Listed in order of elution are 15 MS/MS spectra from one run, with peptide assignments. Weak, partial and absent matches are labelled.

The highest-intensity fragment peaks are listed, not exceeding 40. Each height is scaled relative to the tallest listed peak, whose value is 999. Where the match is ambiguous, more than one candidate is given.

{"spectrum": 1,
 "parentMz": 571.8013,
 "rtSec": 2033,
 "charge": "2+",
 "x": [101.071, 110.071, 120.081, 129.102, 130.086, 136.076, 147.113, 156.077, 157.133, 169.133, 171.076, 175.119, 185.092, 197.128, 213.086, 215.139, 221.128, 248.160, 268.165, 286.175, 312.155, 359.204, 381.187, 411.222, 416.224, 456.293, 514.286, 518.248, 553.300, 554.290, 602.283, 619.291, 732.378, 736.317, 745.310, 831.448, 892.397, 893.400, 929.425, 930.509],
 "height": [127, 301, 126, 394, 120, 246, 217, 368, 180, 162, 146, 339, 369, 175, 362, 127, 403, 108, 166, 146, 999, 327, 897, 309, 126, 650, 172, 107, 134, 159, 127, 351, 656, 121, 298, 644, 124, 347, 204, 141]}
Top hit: DPVVITHPAGH [very high, 99%]
Ion assignments: 156.077 = y1; 381.187 = y4; 518.248 = y5; 619.291 = y6; 732.378 = y7; 831.448 = y8; 416.224 = y8^2; 514.286 = y10^2; 213.086 = b2; 312.155 = b3; 411.222 = b4; 930.509 = b9; 185.092 = a2; 169.133 = int PV-28; 197.128 = int PV; 215.139 = int IT; 110.071 = imm(H)

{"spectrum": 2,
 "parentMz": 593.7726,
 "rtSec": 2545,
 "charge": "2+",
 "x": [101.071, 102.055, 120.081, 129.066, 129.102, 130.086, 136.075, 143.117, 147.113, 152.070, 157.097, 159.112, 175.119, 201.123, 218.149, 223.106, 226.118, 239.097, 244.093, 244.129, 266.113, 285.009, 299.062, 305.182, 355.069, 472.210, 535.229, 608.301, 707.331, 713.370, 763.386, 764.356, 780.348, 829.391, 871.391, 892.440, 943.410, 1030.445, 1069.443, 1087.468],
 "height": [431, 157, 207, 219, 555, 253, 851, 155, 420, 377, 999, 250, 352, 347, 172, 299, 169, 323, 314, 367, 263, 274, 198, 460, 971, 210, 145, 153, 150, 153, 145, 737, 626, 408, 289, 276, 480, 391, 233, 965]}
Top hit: VGSYGDTW[+15.9949]SAK [moderate, 70%]
Ion assignments: 147.113 = y1; 218.149 = y2; 305.182 = y3; 608.301 = y5; 780.348 = y7; 943.410 = y8; 472.210 = y8^2; 1030.445 = y9; 1087.468 = y10; 157.097 = b2; 244.129 = b3; 130.086 = y1-17; 201.123 = y2-17; 535.229 = y10-18^2; 226.118 = b3-18; 129.102 = a2; 136.075 = imm(Y)

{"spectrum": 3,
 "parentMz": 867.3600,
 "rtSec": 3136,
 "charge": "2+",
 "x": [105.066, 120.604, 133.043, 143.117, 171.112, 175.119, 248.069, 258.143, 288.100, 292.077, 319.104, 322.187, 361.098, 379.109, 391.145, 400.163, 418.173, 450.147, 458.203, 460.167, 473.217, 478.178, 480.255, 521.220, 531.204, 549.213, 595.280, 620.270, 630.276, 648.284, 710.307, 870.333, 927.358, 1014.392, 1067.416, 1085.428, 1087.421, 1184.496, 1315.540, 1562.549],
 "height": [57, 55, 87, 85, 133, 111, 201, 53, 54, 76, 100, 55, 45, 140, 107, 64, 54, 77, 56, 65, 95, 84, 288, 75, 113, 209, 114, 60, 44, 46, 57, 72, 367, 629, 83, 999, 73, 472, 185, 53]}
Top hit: VASC[+57.0215]MVASGC[+57.0215]DDGTFR picked at isotope +1 [very high, 99%]
Ion assignments: 175.119 = y1; 322.187 = y2; 480.255 = y4; 595.280 = y5; 710.307 = y6; 870.333 = y7; 927.358 = y8; 1014.392 = y9; 1085.428 = y10; 1184.496 = y11; 1315.540 = y12; 171.112 = b2; 258.143 = b3; 418.173 = b4; 549.213 = b5; 648.284 = b6; 1067.416 = y10-18; 400.163 = b4-18; 531.204 = b5-18; 630.276 = b6-18; 143.117 = a2; 521.220 = a5; 248.069 = int SC[+57.0215]; 292.077 = int C[+57.0215]M; 319.104 = int ASC[+57.0215]; 361.098 = int SC[+57.0215]M-18; 379.109 = int SC[+57.0215]M; 391.145 = int C[+57.0215]MV; 450.147 = int ASC[+57.0215]M; 478.178 = int SC[+57.0215]MV; 133.043 = imm(C(cam))

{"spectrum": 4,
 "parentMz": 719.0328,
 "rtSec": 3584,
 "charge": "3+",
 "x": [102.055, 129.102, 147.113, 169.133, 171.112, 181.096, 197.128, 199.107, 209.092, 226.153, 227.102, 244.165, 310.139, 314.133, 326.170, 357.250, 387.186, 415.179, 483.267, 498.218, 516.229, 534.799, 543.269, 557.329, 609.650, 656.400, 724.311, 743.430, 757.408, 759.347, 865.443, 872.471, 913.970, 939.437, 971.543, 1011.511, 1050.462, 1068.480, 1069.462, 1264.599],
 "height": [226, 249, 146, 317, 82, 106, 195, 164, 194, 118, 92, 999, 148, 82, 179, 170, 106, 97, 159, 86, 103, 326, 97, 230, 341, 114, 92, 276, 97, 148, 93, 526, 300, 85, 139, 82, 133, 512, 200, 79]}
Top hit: EPTPSETKSEPVESVAEIPK picked at isotope +1 [very high, 99%]
Ion assignments: 147.113 = y1; 244.165 = y2; 357.250 = y3; 557.329 = y5; 656.400 = y6; 743.430 = y7; 872.471 = y8; 971.543 = y9; 534.799 = y10^2; 757.408 = y14^2; 865.443 = y16^2; 913.970 = y17^2; 609.650 = y17^3; 227.102 = b2; 129.102 = y1-18; 226.153 = y2-18; 209.092 = b2-18; 310.139 = b3-18; 724.311 = b7-18; 939.437 = b9-18; 1068.480 = b10-18; 1069.462 = b10-17; 1264.599 = b12-18; 102.055 = a1; 199.107 = a2; 169.133 = int PV-28; 171.112 = int VA; 197.128 = int PV; 314.133 = int PSE; 326.170 = int EPV; 387.186 = int ESVA; 415.179 = int TPSE

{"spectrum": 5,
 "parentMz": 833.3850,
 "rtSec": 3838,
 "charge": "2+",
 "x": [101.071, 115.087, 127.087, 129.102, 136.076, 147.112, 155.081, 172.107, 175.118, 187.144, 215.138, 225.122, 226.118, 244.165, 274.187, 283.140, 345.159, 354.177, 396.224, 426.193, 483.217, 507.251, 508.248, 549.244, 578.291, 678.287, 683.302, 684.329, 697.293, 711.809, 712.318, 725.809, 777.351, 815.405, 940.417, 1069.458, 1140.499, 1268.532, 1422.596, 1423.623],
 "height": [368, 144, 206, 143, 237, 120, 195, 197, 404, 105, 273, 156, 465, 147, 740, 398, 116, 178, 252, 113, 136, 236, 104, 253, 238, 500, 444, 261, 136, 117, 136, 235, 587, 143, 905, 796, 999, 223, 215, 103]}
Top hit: ELGPQAEYVEC[+57.0215]DVR picked at isotope +1 [very high, 99%]
Ion assignments: 175.118 = y1; 274.187 = y2; 549.244 = y4; 678.287 = y5; 777.351 = y6; 940.417 = y7; 1069.458 = y8; 1140.499 = y9; 683.302 = y11^2; 711.809 = y12^2; 225.122 = b2-18; 507.251 = b5-18; 578.291 = b6-18; 215.138 = a2; 127.087 = int GP-28; 155.081 = int GP; 226.118 = int PQ; 283.140 = int GPQ; 354.177 = int GPQA; 396.224 = int LGPQ; 101.071 = imm(Q); 136.076 = imm(Y)

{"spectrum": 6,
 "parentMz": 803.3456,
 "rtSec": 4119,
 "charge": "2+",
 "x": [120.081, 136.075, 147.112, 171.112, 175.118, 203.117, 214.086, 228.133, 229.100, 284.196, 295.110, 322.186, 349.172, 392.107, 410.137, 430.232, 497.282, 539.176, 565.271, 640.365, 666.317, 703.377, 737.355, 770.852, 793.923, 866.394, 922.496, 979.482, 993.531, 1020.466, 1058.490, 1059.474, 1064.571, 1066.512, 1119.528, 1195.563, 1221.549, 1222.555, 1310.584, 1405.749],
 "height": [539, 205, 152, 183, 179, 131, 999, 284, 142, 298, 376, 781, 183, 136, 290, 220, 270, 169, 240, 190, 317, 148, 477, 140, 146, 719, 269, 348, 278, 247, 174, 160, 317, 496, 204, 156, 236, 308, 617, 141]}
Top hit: FM[+15.9949]DESIEATGADFR picked at isotope +1 [high, 90%]
Ion assignments: 175.118 = y1; 322.186 = y2; 565.271 = y5; 666.317 = y6; 737.355 = y7; 866.394 = y8; 979.482 = y9; 1066.512 = y10; 1195.563 = y11; 1310.584 = y12; 295.110 = b2; 410.137 = b3; 539.176 = b4; 770.852 = prec-64^2; 120.081 = imm(F)

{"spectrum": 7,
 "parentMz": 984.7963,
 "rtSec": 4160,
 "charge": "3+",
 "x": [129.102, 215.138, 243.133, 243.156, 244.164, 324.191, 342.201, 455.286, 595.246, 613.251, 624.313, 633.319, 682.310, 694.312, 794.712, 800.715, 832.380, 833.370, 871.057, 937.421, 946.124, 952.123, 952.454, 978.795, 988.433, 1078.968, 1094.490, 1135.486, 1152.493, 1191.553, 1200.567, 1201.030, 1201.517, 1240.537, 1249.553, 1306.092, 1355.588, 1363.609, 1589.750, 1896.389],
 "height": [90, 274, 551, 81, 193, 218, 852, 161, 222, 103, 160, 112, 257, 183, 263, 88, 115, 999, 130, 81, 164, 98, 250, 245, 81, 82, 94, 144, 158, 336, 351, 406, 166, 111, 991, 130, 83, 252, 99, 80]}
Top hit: EIVLPPHEEESVTEPEAEKDVPSS[+79.9663]PK [moderate, 65%]; EIVLPPHEEESVTEPEAEKDVPS[+79.9663]SPK [very low, 20%]
The fragments leave the site open.
Ion assignments for the leading candidate: 244.164 = y2; 595.246 = y5; 694.312 = y6; 1363.609 = y12; 682.310 = y12^2; 1152.493 = y20^2; 1201.030 = y21^2; 1249.553 = y22^2; 1306.092 = y23^2; 871.057 = y23^3; 243.133 = b2; 342.201 = b3; 455.286 = b4; 1589.750 = b14; 129.102 = y1-18; 633.319 = y12-98^2; 1200.567 = y22-98^2; 1240.537 = y22-18^2; 324.191 = b3-18; 215.138 = a2; 952.123 = prec-98^3; 978.795 = prec-18^3; 952.454 = prec-98^3+i

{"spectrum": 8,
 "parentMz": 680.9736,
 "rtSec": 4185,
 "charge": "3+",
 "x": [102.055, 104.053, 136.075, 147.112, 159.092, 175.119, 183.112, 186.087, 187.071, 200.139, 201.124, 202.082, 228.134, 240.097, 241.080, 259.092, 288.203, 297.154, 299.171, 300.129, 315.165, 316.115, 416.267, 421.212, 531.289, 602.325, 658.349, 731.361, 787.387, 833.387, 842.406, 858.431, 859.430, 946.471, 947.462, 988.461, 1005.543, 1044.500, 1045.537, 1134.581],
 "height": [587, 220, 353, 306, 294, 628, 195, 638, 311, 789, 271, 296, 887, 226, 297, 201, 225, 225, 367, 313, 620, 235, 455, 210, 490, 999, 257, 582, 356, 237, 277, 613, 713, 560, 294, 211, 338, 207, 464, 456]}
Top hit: GQNLSYMEEEQEADQLR picked at isotope +1 [very high, 99%]
Ion assignments: 175.119 = y1; 288.203 = y2; 416.267 = y3; 531.289 = y4; 602.325 = y5; 731.361 = y6; 859.430 = y7; 988.461 = y8; 186.087 = b2; 300.129 = b3; 842.406 = y7-17; 421.212 = y7-18^2; 297.154 = int NLS-18; 315.165 = int NLS; 316.115 = int EAD; 102.055 = imm(E); 104.053 = imm(M); 136.075 = imm(Y)

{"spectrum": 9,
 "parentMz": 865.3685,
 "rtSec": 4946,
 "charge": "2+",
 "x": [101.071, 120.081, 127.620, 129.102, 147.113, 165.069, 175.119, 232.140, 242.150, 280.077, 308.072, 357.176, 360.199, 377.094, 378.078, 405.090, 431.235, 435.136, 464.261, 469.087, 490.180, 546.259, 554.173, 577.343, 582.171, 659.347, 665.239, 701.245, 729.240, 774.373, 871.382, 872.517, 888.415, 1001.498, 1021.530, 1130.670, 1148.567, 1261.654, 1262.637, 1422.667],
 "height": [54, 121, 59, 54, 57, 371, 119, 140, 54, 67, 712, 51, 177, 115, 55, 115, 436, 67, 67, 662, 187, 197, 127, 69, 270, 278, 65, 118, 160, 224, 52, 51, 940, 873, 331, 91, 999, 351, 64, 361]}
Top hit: unidentified

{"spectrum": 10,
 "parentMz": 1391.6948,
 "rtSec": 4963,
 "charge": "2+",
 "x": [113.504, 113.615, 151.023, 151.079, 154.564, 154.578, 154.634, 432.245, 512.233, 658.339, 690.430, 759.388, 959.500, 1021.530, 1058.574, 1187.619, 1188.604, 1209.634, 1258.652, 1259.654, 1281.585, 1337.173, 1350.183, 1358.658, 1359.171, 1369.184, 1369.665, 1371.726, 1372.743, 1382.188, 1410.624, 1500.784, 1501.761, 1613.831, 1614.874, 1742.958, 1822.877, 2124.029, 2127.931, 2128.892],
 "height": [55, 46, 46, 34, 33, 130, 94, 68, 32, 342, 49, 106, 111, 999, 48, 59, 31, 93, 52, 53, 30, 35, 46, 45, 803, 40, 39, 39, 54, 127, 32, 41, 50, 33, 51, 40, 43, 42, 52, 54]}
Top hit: TM[+15.9949]DSTSLSAEKLELAEVSLTPEGEVK picked at isotope +2 [high, 90%]
Ion assignments: 432.245 = y4; 658.339 = y6; 759.388 = y7; 959.500 = y9; 1058.574 = y10; 1187.619 = y11; 1258.652 = y12; 1371.726 = y13; 1500.784 = y14; 1382.188 = prec-17^2; 512.233 = int PEGEV; 1259.654 = y12+i

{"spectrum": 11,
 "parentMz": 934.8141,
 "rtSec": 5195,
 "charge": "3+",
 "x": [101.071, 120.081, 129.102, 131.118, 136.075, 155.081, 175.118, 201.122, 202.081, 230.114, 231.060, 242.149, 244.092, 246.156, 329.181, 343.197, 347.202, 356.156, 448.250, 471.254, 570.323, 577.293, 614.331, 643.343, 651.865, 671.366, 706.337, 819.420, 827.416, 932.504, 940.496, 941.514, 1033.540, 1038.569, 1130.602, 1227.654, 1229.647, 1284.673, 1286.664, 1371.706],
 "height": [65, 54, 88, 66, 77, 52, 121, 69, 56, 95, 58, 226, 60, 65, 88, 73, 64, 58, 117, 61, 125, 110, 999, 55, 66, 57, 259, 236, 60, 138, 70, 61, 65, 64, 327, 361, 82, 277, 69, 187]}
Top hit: LQTQVTSSILDDQSGPPTLLEETTAR picked at isotope +2 [very high, 99%]
Ion assignments: 175.118 = y1; 246.156 = y2; 347.202 = y3; 448.250 = y4; 577.293 = y5; 706.337 = y6; 819.420 = y7; 932.504 = y8; 1033.540 = y9; 1130.602 = y10; 1227.654 = y11; 614.331 = y11^2; 1284.673 = y12; 1371.706 = y13; 242.149 = b2; 343.197 = b3; 471.254 = b4; 570.323 = b5; 671.366 = b6; 827.416 = b8-18; 155.081 = int GP; 201.122 = int VT; 230.114 = int QT; 231.060 = int DD; 244.092 = int DQ; 329.181 = int TQV; 101.071 = imm(Q)

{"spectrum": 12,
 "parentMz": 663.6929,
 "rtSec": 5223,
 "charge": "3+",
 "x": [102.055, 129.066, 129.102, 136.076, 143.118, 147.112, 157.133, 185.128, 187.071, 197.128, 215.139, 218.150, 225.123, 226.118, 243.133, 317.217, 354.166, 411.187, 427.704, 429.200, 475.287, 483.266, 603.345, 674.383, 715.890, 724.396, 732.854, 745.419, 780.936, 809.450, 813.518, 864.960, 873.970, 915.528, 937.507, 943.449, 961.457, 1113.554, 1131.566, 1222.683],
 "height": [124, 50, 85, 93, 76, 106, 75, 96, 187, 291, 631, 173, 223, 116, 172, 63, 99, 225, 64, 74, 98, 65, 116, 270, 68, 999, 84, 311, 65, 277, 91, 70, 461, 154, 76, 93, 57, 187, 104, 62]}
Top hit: not identified

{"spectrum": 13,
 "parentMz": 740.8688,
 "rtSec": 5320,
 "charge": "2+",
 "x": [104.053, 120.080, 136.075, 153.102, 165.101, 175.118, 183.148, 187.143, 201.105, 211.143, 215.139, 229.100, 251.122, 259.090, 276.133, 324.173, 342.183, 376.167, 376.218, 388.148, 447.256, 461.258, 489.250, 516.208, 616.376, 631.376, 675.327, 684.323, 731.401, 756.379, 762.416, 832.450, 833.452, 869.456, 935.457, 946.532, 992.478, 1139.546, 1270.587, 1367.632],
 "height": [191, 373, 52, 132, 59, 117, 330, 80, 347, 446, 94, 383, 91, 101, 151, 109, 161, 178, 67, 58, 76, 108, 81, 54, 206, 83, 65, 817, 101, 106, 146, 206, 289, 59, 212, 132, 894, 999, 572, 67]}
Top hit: LPMFGCTDSAAVLR [very high, 99%]
Ion assignments: 175.118 = y1; 616.376 = y6; 731.401 = y7; 832.450 = y8; 935.457 = y9; 992.478 = y10; 1139.546 = y11; 1270.587 = y12; 1367.632 = y13; 684.323 = y13^2; 211.143 = b2; 342.183 = b3; 489.250 = b4; 324.173 = b3-18; 183.148 = a2; 461.258 = a4; 201.105 = int PM-28; 229.100 = int PM; 376.167 = int PMF; 104.053 = imm(M); 120.080 = imm(F)

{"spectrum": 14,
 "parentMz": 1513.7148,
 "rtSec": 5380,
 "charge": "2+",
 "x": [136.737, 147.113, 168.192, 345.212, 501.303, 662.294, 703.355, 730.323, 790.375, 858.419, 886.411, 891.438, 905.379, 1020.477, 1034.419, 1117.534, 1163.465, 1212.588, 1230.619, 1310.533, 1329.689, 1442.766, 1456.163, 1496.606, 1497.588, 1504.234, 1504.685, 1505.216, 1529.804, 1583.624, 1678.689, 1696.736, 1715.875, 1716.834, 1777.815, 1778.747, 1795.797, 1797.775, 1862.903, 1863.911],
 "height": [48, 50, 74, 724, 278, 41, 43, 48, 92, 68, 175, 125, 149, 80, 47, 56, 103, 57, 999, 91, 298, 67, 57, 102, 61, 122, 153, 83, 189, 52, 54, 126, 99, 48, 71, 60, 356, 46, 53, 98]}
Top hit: DKSETTGADEEFWSIVPLETSSDGVPTK picked at isotope +1 [very high, 99%]
Ion assignments: 147.113 = y1; 345.212 = y3; 501.303 = y5; 703.355 = y7; 891.438 = y9; 1020.477 = y10; 1230.619 = y12; 1329.689 = y13; 1442.766 = y14; 1529.804 = y15; 1715.875 = y16; 662.294 = b6; 905.379 = b9; 1034.419 = b10; 1163.465 = b11; 1310.533 = b12; 1496.606 = b13; 1583.624 = b14; 1696.736 = b15; 1795.797 = b16; 1212.588 = y12-18; 1777.815 = b16-18; 1778.747 = b16-17; 1504.685 = prec-17^2

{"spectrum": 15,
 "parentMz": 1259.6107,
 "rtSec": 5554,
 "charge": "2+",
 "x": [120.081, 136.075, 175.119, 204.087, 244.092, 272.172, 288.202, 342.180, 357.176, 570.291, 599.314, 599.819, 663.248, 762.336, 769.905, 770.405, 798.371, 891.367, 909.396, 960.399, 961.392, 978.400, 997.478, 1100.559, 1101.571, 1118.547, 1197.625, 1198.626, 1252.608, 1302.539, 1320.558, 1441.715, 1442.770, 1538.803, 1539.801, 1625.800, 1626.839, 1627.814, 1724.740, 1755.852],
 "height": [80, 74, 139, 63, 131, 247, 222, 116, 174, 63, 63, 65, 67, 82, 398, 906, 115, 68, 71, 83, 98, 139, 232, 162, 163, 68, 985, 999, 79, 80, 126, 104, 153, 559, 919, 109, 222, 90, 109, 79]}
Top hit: LDQFEEESPPFPPPFQVEDLR picked at isotope +2 [high, 90%]
Ion assignments: 175.119 = y1; 288.202 = y2; 1100.559 = y9; 1197.625 = y10; 599.314 = y10^2; 1538.803 = y13; 769.905 = y13^2; 1625.800 = y14; 357.176 = b3; 762.336 = b6; 891.367 = b7; 978.400 = b8; 960.399 = b8-18; 1302.539 = b11-17; 342.180 = int PPF; 120.081 = imm(F); 599.819 = y10^2+i; 770.405 = y13^2+i; 1101.571 = y9+i; 1198.626 = y10+i; 1539.801 = y13+i

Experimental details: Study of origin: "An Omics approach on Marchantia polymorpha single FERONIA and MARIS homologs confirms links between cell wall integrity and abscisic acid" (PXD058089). The origin of the sample is Marchantia polymorpha. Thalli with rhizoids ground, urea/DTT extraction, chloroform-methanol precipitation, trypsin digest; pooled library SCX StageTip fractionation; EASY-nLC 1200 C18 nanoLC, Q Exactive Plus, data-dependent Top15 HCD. Sample details: run type: fraction series; material: thallus with rhizoids; pooled conditions: Tak-1, Tak-2, Mpfer-1, Mpmri-1; extract: strong cation exchange fractionation; fraction: SCX fraction 5. Proteins were cut into peptides with trypsin. The measurements used Q Exactive Plus as the mass spectrometer and HCD for fragmentation.